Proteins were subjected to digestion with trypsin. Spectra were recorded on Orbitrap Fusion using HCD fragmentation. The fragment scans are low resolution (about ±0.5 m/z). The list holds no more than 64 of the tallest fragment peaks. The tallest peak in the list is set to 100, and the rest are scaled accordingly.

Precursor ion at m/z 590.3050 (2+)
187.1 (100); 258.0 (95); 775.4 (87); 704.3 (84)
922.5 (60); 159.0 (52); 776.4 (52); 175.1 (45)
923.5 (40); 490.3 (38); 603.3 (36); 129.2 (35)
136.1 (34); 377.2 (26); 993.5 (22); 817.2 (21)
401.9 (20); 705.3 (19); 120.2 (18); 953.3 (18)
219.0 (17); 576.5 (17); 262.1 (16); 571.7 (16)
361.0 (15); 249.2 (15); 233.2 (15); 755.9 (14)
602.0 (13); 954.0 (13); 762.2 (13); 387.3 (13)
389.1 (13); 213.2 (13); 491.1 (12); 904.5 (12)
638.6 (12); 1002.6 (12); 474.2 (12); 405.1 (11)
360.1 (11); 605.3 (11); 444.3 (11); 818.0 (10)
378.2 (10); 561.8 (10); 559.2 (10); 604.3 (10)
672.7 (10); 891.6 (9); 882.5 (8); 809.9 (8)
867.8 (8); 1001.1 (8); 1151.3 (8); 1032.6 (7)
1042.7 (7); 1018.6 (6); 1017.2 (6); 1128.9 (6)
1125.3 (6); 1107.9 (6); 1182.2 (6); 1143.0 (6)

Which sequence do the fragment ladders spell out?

Precursor neutral mass is 1178.595 Da (m/z 590.3050, charge state 2+).

Take water plus a proton (19.018) as the start and read the y series from the C-terminus:
y1 175.1: +156.1 = R
y3 377.2: +202.1 = a gap that could be A + M, or C + V, or D + S, or T + T
y4 490.3: +113.1 = L/I
y5 603.3: +113.0 = L/I
y6 704.3: +101.0 = T
y7 775.4: +71.1 = A
y8 922.5: +147.1 = F
y9 993.5: +71.0 = A
End of the y ladder to MH+: 186.1 = a gap that could be W, or A + D, or E + G, or S + V

b ladder from the N-terminus, baseline proton = 1.007:
b? 187.1: +186.1 = a gap that could be W, or A + D, or E + G, or S + V
b? 258.0: +70.9 = A
b? 405.1: +147.1 = F

The steps fix (186.1 Da)AFATLL(202.1 Da)R, where a mass stands for residues that they leave open. L stands for leucine or isoleucine, which have the same mass.

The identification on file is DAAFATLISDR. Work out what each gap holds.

186.1 = DA (calculated 186.064)
202.1 = SD (calculated 202.059)
Its calculated mass is 1178.593 Da, and the precursor gives 1178.595.

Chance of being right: 0.99
Fragment annotation:
mz,ion
159.0,a2
175.1,y1
187.1,b2
258.0,b3
360.1,y3-NH3
377.2,y3
405.1,b4
490.3,y4
559.2,b6-H2O
603.3,y5
604.3,y5+i
704.3,y6
705.3,y6+i
775.4,y7
776.4,y7+i
922.5,y8
923.5,y8+i
993.5,y9